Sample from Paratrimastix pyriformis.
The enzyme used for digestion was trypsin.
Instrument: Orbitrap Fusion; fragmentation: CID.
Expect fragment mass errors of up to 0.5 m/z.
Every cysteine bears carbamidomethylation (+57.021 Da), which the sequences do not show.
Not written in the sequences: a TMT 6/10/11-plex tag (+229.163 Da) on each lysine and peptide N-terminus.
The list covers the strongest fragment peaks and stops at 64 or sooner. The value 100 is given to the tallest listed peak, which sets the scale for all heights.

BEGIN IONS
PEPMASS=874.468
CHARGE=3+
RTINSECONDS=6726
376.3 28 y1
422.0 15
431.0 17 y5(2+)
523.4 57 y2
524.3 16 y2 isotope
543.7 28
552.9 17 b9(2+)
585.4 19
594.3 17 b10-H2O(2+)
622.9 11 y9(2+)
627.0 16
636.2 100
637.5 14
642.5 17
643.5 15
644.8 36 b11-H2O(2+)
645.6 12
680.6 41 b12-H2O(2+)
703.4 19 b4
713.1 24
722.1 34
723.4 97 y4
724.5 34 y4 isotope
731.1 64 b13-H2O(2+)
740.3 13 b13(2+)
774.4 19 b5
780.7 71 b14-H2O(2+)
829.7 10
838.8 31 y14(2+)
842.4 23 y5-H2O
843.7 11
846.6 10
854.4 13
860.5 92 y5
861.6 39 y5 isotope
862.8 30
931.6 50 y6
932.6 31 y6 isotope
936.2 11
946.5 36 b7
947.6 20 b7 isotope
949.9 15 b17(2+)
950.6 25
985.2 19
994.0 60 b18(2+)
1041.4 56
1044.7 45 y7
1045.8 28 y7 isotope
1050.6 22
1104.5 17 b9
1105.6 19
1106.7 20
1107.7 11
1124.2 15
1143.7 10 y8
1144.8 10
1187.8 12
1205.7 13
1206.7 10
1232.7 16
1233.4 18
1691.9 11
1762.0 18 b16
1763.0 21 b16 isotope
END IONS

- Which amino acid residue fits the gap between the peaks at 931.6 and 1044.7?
  Delta = 113.1; match: leucine or isoleucine (L/I) (residue mass 113.1).

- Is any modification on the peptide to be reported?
  No modification to report.

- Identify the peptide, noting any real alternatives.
  TNEEAGDGTTTATVLAHSIFK (99%)

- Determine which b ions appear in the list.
  b4, b5, b7, b9, b13, b16, b17 and b18.

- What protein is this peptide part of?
  Chaperonin 60 (PAPYR_10635, B0F464), residues 96 to 116.

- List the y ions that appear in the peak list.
  y1, y2, y4, y5, y6, y7, y8, y9 and y14.

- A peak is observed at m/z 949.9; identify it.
  You are looking at b17(2+) at m/z 949.9, which corresponds to the first 17 residues (TNEEAGDGTTTATVLAH), charge 2+.